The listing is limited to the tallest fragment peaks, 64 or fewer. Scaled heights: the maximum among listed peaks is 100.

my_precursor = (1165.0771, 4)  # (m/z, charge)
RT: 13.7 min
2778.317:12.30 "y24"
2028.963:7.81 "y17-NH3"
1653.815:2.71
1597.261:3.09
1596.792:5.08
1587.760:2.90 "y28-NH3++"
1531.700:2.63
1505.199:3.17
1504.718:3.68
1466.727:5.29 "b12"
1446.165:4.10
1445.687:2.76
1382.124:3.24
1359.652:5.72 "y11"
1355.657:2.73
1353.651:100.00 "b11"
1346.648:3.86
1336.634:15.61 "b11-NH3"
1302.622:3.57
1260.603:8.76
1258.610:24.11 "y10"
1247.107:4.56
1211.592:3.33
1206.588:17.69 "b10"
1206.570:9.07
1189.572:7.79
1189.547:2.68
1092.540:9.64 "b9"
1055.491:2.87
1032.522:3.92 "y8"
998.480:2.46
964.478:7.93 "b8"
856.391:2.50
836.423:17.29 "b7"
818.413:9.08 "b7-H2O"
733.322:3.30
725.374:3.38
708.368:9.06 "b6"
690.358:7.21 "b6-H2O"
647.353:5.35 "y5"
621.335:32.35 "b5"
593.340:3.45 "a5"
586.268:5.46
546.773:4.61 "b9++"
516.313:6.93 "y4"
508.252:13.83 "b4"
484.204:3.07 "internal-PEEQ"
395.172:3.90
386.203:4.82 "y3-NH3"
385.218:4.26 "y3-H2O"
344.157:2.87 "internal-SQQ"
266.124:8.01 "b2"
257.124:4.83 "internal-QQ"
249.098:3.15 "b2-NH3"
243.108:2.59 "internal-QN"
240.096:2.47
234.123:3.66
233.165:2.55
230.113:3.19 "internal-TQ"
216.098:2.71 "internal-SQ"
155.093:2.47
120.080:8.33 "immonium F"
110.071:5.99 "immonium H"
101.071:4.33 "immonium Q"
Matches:
- HQELLSQQQNFILATQSAQAFLDQHGHNLTPEEQQMLQQK | 90%
Modifications: none
Elemental formula: C201H314N60O66S
Calculated mass: 4656.2779 Da
Explained intensity: 77%
Cleavages seen: 16 of 39
Neutral mass: 4656.279 Da

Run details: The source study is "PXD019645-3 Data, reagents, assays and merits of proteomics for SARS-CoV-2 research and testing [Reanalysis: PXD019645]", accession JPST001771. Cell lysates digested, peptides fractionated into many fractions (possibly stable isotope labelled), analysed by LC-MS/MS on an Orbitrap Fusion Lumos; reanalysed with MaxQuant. Protein cleavage by trypsin. Which instrument? Orbitrap Fusion Lumos.